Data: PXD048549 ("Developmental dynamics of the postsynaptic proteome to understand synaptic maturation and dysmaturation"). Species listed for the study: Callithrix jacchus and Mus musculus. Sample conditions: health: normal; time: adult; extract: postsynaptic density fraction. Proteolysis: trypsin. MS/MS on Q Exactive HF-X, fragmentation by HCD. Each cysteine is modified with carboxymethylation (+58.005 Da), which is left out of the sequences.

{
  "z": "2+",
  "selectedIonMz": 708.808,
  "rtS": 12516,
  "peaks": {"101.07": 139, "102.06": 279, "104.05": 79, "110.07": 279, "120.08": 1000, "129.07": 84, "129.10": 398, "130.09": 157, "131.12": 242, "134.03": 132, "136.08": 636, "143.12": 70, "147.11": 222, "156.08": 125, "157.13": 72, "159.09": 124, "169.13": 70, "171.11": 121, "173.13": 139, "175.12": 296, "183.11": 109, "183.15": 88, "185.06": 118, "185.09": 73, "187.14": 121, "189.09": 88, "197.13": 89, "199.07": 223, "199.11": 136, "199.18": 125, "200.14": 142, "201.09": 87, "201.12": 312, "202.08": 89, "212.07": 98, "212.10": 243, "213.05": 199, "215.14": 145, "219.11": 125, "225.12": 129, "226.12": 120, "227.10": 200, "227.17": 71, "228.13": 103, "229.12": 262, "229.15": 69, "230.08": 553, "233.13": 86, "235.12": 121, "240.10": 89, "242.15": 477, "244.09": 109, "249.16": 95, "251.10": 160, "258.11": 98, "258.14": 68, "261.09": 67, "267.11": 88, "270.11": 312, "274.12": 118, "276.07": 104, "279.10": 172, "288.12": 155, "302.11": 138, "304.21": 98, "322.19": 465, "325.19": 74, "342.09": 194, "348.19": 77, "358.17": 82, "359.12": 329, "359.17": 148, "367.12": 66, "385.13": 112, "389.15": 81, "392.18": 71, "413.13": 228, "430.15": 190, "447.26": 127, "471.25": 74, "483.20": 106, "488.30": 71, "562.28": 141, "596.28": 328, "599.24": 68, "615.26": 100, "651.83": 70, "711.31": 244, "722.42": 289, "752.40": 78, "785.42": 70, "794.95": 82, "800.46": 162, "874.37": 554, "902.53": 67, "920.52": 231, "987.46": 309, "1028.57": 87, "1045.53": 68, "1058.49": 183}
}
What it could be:
1. DNEALYDICFR - 99%
Modifications: only the fixed ones; Calculated mass: 1415.6027 Da; Matched intensity: 37%; Cleavages seen: 9 of 10; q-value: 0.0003; Peptide ends: one end was not made by the enzyme; Order not shown by the fragments: D1-N2
Peak labels:
  175.12 y(1)
  322.19 y(2)
  483.20 y(3)
  596.28 y(4)
  711.31 y(5)
  874.37 y(6)
  987.46 y(7)
  1058.49 y(8)
  230.08 b(2)
  359.12 b(3)
  430.15 b(4)
  212.07 b(2)-18
  213.05 b(2)-17
  342.09 b(3)-17
  413.13 b(4)-17
  202.08 a(2)
  392.18 LYD internal
  102.06 imm. E
  120.08 imm. F
  136.08 imm. Y